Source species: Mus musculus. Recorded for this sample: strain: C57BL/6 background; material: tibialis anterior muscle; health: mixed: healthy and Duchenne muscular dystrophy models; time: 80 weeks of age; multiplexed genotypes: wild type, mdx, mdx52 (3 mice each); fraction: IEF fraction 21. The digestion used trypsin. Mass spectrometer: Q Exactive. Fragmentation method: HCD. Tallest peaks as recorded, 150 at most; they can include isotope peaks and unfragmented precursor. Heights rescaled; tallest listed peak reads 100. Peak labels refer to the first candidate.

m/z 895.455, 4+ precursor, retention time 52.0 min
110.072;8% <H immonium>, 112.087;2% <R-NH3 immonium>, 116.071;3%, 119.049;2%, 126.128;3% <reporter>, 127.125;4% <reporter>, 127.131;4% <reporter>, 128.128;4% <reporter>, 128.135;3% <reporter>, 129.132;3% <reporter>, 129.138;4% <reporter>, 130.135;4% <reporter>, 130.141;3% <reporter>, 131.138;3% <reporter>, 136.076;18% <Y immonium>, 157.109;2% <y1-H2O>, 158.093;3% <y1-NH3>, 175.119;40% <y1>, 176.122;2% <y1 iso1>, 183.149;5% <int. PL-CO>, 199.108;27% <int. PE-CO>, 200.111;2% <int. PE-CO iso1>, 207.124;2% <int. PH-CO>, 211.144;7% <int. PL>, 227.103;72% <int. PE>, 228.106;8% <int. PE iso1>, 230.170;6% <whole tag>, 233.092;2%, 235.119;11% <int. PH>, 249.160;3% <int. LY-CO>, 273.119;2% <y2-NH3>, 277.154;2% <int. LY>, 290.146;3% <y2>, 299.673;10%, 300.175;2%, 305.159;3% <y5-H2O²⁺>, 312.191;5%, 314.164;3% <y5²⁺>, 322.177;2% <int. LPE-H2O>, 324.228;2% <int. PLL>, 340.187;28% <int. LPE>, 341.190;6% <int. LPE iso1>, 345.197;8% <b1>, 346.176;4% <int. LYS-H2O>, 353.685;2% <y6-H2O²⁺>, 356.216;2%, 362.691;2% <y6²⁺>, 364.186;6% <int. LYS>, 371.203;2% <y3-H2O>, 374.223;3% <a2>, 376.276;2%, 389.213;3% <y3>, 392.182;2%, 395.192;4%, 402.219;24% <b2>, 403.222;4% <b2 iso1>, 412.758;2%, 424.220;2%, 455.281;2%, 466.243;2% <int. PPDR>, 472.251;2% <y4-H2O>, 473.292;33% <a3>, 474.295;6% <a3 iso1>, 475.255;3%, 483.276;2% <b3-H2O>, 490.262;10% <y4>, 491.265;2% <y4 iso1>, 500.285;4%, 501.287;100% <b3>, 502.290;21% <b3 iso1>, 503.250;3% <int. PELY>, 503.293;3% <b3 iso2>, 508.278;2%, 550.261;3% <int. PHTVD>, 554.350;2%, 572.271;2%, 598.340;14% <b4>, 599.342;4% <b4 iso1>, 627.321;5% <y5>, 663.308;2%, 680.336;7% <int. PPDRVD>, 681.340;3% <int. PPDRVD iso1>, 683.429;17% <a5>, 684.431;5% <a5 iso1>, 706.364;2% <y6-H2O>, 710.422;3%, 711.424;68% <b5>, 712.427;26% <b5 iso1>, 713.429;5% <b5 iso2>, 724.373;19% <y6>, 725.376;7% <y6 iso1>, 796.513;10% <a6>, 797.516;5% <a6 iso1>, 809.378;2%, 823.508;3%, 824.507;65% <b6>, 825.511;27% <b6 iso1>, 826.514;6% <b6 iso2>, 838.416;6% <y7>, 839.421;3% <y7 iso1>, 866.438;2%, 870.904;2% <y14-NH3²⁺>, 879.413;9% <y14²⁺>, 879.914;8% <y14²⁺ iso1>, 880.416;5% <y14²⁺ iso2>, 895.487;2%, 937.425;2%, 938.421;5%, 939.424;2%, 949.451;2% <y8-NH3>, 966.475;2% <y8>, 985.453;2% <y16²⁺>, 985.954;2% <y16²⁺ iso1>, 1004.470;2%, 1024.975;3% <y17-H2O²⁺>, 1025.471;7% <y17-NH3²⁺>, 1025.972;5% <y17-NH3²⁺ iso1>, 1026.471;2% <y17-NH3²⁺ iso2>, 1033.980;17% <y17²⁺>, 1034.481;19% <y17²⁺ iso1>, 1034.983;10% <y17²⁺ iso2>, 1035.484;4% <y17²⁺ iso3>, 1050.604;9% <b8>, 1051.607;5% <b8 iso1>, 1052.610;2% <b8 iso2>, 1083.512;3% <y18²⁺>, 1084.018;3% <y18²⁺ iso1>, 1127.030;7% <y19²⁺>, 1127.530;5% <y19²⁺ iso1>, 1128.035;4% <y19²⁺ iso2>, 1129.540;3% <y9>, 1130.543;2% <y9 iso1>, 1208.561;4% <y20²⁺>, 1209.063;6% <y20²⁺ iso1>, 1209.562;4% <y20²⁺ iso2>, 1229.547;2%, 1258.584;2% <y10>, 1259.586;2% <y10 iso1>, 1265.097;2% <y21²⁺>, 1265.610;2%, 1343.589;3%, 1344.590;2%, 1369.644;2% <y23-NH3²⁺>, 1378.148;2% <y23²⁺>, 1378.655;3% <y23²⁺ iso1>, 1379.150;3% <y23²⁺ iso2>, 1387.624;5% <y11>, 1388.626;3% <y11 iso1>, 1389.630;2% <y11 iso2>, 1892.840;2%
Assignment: (tmt)-N(deam)GVPLLPELYSVPPDRVDEEYQNPHTVDR [very strong]
Modifications: a TMT 6/10/11-plex tag on the N-terminus and deamidation on N1 | Matched intensity: 92% | Bond coverage: 24 of 28 | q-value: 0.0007 | Source protein: Phosphorylase b kinase regulatory subunit alpha, skeletal muscle isoform (Phka1, P18826) | Protein positions: 364-392 | Organism: Mus musculus | Neutral mass: 3577.791 Da | Residues whose order the peaks leave open: P7-E8, P14-D15, R16-D18